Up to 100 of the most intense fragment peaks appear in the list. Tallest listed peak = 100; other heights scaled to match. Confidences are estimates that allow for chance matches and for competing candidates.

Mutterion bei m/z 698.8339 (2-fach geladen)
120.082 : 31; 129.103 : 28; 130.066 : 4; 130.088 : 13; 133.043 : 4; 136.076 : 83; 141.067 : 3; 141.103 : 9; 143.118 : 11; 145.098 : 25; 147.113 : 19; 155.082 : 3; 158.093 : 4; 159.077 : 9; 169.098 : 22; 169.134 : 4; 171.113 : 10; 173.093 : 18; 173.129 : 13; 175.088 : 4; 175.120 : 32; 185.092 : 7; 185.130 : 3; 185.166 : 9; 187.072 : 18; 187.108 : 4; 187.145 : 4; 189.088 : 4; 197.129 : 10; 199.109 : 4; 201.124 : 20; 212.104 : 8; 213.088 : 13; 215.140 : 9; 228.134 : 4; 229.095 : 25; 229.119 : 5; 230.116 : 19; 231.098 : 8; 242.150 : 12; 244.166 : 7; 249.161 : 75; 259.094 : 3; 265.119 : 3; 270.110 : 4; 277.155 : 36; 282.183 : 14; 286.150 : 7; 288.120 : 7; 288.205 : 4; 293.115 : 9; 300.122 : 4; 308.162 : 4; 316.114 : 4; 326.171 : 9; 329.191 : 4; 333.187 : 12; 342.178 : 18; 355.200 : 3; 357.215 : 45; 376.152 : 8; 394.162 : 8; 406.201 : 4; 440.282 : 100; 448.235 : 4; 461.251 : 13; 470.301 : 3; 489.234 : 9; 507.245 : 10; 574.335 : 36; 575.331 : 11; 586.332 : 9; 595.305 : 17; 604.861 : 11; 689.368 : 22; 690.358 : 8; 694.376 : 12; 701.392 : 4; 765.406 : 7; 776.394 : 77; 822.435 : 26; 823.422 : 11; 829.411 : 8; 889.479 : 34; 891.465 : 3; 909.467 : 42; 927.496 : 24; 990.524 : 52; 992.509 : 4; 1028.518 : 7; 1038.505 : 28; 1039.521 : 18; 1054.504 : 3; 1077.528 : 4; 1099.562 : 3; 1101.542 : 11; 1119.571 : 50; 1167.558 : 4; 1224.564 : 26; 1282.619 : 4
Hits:
1. TAGEESGAVFC[+57.0215]IR - 99%
Modifications: carbamidomethylation on C11
Chemical formula: C58H93N17O21S
Matched intensity: 21%
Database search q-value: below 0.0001
Observed mass: 1395.653 Da
Annotated peaks:
ion	m/z
y8	909.467
y1	175.120
imm(F)	120.082
y9	1038.505
y11	1224.564
y7	822.435
a2	145.098
b3	230.116
b2	173.093
y4	595.305
y5	694.376
b3-H2O	212.104
y6	765.406
y2	288.205
int. GAV	228.134
int. GEE	316.114
imm(C(cam))	133.043
y10	1167.558
y3	448.235
y1-NH3	158.093
y8-H2O	891.465
b2-H2O	155.082

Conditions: The sample derives from Arabidopsis thaliana. Recorded for this sample: strain: Col-0; genotype: wild type; material: seedlings (cotyledons); treatment: lincomycin; time: 6 days after sowing; extract: soluble protein fraction. Protease for the digest: trypsin. Instrument used: Q Exactive.